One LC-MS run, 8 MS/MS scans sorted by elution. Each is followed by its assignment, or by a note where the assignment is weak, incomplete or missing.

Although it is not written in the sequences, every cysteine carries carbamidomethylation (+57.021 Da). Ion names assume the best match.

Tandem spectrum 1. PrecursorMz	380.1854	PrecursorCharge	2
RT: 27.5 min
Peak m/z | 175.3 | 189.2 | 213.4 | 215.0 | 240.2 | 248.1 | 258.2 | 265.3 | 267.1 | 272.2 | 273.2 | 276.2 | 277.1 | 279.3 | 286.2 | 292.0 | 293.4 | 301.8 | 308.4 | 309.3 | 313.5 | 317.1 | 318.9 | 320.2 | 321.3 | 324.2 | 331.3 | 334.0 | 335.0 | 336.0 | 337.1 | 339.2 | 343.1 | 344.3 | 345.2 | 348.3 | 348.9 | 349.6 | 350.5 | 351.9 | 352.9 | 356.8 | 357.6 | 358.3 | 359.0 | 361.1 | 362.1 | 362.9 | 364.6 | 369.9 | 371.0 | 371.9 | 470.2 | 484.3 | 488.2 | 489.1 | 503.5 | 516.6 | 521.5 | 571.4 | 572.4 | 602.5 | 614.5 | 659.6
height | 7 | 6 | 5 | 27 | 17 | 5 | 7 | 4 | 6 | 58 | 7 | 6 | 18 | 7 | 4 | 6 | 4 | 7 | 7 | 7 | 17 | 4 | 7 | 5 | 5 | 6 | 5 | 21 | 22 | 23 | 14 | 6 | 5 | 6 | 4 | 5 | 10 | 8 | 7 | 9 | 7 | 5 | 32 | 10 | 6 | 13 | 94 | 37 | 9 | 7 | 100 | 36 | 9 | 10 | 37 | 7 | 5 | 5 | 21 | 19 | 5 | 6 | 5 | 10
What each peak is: -
Proposed sequence: unidentified

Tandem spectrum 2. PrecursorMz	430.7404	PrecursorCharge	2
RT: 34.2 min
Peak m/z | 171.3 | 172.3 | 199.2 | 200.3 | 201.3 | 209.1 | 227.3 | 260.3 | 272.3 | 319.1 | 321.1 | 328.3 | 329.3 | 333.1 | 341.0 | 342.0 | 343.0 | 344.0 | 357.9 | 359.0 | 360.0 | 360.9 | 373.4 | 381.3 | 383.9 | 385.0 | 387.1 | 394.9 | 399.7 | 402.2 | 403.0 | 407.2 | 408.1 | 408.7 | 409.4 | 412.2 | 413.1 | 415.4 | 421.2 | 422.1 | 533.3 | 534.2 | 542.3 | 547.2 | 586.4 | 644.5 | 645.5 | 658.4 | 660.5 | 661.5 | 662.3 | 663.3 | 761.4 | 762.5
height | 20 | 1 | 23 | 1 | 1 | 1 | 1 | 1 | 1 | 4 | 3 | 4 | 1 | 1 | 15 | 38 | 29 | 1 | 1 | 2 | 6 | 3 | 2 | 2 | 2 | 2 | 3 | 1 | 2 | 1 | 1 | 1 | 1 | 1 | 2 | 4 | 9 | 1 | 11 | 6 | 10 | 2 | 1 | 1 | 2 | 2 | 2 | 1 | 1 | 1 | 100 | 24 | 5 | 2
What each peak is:
- 319.1: y3
- 533.3: y5
- 662.3: y6
- 761.4: y7
- 381.3: y7^2
- 199.2: b2
- 328.3: b3
- 644.5: y6-H2O
- 171.3: a2
- 534.2: y5 M+1
- 663.3: y6 M+1
- 762.5: y7 M+1
Proposed sequence: VVEVDATK
Estimated confidence: moderate

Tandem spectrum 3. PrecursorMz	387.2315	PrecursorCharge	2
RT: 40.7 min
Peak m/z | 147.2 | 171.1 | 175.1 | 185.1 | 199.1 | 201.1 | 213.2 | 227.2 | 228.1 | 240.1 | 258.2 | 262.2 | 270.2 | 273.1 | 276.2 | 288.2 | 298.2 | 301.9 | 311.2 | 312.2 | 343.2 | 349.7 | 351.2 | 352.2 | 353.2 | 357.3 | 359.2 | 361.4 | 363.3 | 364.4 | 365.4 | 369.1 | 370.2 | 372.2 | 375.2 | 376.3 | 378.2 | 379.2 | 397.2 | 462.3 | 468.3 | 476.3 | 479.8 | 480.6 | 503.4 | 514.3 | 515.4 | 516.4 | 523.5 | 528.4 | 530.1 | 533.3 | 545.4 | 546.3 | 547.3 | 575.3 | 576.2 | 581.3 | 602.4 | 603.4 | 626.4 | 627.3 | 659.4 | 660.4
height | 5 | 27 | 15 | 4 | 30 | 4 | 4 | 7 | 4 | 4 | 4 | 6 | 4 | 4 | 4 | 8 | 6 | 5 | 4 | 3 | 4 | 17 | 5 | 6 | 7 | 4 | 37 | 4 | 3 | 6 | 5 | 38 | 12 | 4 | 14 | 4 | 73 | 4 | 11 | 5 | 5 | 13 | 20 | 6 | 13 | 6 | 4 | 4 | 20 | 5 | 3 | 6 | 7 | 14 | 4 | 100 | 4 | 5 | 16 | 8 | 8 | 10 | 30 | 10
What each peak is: -
Proposed sequence: no reliable match

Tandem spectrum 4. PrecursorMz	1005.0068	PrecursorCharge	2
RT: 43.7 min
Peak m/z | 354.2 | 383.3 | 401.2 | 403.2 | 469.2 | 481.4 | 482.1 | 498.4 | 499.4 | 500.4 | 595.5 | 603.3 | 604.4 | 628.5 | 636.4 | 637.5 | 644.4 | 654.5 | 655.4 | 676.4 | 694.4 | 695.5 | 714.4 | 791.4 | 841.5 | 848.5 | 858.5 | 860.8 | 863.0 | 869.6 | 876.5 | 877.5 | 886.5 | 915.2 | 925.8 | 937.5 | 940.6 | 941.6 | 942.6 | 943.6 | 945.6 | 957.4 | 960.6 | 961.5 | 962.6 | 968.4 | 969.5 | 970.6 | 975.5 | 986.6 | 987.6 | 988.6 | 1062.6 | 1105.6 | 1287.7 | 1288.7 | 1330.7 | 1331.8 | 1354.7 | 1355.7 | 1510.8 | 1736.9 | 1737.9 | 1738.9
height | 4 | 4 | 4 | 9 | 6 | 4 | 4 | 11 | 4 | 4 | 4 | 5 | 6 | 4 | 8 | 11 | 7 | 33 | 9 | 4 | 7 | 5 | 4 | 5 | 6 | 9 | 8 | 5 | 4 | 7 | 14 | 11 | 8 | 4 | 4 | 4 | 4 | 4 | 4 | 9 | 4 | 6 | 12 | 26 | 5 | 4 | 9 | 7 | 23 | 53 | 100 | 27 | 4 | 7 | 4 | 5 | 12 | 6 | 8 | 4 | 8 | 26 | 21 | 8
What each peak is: -
Proposed sequence: no peptide assigned

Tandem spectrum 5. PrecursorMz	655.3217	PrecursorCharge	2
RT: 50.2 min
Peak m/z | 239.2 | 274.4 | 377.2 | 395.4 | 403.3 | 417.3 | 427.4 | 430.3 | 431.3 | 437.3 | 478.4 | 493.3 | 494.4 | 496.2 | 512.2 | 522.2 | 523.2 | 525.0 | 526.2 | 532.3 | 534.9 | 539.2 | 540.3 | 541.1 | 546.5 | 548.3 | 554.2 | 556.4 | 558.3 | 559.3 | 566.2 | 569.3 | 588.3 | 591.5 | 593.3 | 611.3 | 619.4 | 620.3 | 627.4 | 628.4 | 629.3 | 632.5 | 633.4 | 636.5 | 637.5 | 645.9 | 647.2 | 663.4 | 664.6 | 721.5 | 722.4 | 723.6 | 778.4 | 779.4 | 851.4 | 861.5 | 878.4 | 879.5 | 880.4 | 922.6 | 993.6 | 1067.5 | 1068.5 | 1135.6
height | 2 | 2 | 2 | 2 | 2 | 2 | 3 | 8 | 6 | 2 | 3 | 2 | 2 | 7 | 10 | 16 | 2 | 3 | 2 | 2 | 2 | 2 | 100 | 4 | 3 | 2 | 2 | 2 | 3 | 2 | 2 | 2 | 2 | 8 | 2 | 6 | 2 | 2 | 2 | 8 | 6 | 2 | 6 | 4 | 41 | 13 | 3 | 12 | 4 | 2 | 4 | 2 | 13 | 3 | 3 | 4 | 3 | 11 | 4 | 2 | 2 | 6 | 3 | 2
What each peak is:
- 437.3: y3
- 663.4: y5
- 778.4: y6
- 879.5: y7
- 1067.5: y9
- 532.3: b5
- 861.5: y7-H2O
- 403.3: a4
- 779.4: y6 M+1
- 880.4: y7 M+1
- 1068.5: y9 M+1
Proposed sequence: ELSTTDPEYVR
Estimated confidence: very strong
Protein: Leucine--tRNA ligase (leuS, Q1D544)

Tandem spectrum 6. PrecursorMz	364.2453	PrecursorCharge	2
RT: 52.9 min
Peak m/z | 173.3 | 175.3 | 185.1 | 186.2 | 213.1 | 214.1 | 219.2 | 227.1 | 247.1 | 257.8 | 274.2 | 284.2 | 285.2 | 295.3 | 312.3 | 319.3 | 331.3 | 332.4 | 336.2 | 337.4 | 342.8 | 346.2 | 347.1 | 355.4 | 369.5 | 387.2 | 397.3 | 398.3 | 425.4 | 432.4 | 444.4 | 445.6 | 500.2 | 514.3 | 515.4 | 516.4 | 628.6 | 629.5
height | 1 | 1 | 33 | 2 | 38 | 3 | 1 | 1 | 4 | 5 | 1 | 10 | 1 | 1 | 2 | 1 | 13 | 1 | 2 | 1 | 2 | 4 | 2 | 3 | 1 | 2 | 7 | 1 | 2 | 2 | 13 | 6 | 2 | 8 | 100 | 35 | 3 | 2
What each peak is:
- 331.3: y3
- 444.4: y4
- 515.4: y5
- 213.1: b2
- 284.2: b3
- 397.3: b4
- 185.1: a2
- 355.4: precursor-H2O^2
- 398.3: b4 M+1
- 516.4: y5 M+1
Proposed sequence: VLAIGVR
Estimated confidence: strong
Protein: Transcriptional regulator CarD (carD, Q1D0R2)

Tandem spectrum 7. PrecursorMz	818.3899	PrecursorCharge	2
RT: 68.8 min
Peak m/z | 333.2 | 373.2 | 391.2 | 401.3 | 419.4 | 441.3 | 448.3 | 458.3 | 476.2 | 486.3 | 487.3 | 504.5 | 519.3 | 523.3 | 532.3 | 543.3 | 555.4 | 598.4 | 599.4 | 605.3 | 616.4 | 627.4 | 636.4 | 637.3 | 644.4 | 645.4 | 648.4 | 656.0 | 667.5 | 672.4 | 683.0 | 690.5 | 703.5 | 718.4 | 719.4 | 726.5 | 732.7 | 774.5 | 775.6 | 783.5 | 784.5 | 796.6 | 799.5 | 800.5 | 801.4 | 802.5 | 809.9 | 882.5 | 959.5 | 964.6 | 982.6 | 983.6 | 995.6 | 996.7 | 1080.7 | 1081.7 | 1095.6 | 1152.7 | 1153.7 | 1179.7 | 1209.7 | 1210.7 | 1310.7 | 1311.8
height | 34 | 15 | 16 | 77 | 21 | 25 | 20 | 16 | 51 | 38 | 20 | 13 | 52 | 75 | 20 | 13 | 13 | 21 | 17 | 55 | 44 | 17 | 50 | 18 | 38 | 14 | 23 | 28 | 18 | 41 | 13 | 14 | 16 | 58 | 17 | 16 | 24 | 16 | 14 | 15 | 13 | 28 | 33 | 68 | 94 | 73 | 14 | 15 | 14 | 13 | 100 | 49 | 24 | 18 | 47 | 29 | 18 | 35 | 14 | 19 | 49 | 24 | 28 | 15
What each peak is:
- 419.4: y3
- 476.2: y4
- 605.3: y5
- 718.4: y6
- 982.6: y8
- 1095.6: y9
- 1152.7: y10
- 1209.7: y11
- 1310.7: y12
- 656.0: y12^2
- 458.3: y4-H2O
- 523.3: b6-H2O
- 636.4: b7-H2O
- 799.5: b8-H2O
- 401.3: y3-H2O or y7-H2O^2
- 637.3: b7-H2O M+1
- 719.4: y6 M+1
- 983.6: y8 M+1
- 1153.7: y10 M+1
- 1210.7: y11 M+1
- 1311.8: y12 M+1
Proposed sequence: EPVTGGLYTLEGEDR
Estimated confidence: strong
Protein: PIG-L family deacetylase (MXAN_6192, Q1CZ50)

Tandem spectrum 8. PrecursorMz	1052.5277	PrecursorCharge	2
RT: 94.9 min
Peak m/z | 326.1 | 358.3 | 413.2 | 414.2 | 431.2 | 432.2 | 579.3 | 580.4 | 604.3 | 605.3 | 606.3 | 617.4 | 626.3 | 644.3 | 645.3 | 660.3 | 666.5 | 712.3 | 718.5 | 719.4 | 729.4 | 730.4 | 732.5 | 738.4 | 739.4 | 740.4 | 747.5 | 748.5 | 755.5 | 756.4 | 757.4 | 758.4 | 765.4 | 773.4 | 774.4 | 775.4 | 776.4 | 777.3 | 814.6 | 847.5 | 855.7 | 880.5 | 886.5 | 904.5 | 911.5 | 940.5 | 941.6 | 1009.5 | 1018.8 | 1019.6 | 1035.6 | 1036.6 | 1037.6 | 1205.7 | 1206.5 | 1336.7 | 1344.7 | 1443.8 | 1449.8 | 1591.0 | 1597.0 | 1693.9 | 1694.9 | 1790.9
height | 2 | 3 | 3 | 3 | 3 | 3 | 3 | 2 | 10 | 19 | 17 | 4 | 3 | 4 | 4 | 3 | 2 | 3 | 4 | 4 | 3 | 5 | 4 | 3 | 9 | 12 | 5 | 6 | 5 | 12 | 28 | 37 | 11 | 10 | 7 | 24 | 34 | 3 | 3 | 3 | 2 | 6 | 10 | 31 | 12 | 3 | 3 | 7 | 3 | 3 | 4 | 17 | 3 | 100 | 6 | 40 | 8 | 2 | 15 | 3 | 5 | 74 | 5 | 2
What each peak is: -
Proposed sequence: unknown

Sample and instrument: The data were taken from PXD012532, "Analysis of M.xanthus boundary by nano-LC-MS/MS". The biological source of the sample is Myxococcus xanthus DK 1622. The proteins underwent trypsin digestion. The spectra come from LTQ Orbitrap Velos, and fragmentation was by CID. Fragment m/z values are accurate only to about 0.5.